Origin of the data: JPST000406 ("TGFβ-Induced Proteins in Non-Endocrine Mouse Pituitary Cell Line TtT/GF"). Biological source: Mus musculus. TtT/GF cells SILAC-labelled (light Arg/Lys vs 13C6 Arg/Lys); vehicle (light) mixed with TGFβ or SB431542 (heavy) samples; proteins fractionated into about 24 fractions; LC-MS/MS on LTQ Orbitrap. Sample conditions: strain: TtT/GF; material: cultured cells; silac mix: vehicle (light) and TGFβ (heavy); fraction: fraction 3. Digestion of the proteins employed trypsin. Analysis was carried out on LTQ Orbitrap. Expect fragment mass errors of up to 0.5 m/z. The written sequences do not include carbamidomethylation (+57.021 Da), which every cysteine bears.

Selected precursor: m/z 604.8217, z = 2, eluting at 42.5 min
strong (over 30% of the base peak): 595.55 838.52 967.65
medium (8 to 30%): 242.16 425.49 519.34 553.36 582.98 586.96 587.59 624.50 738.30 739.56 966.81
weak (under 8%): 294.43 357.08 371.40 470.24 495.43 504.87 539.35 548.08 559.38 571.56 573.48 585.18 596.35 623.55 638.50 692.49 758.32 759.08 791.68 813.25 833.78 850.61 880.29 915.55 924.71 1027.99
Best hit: IQEVDAQMLR[Label:13C(6)]
Match confidence: 0.99
Modifications: a heavy SILAC label on R10 | Monoisotopic mass: 1207.6326 Da | Precursor error: -3.1 ppm | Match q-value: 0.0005 | Source protein: Cytochrome b-c1 complex subunit 1, mitochondrial (Uqcrc1, Q9CZ13) | Position in protein: 433-442 | Neutral mass: 1207.629 Da | Order taken from the database: I1-Q2, L9-R10
What each peak is:
b2 242.16
y2 294.43
b3 371.40
y3 425.49
b4 470.24
y4 553.36
prec-H2O++ 595.55
y5 624.50
b6-H2O 638.50
y6 739.56
y7 838.52
b8 915.55
y8 967.65